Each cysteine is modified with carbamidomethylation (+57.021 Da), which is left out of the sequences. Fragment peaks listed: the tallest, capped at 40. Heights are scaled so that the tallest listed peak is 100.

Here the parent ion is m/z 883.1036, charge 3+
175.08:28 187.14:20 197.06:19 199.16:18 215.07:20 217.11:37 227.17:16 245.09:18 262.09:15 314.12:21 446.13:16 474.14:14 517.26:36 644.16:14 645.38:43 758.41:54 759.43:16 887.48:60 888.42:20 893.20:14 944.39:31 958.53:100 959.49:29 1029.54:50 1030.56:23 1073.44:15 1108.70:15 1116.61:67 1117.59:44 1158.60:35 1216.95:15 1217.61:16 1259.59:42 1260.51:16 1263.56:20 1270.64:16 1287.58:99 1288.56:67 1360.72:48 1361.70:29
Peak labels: 175.08 = y_1; 187.14 = a_2; 197.06 = b_2-H2O; 215.07 = b_2; 245.09 = y_2-NH3; 262.09 = y_2; 446.13 = y_4; 517.26 = y_5; 644.16 = b_11^2 or b_6; 645.38 = y_6; 758.41 = y_7; 759.43 = y_7 isotope; 887.48 = y_8; 888.42 = y_8 isotope; 958.53 = y_9; 959.49 = y_9 isotope; 1029.54 = y_10; 1030.56 = y_10 isotope; 1116.61 = y_11; 1117.59 = y_11 isotope; 1158.60 = b_10; 1216.95 = y_22^2; 1263.56 = y_12; 1270.64 = b_11-NH3; 1287.58 = b_11; 1288.56 = b_11 isotope; 1360.72 = y_13; 1361.70 = y_13 isotope
Match: LTESVNRDNEEPFSAAEIQAALSR - very high
PTMs: none; Formula: C111H179N33O42; Calculated mass: 2646.2885 Da; Error: +0.2 ppm; Bonds covered: 14 of 23; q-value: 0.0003; Observed mass: 2646.289 Da; Stretches of unproven order: L1-T2, E3-E10, A21-L22

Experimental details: Digestion was done with trypsin. MS/MS fragmentation: HCD. Fragment tolerance: 0.5 m/z.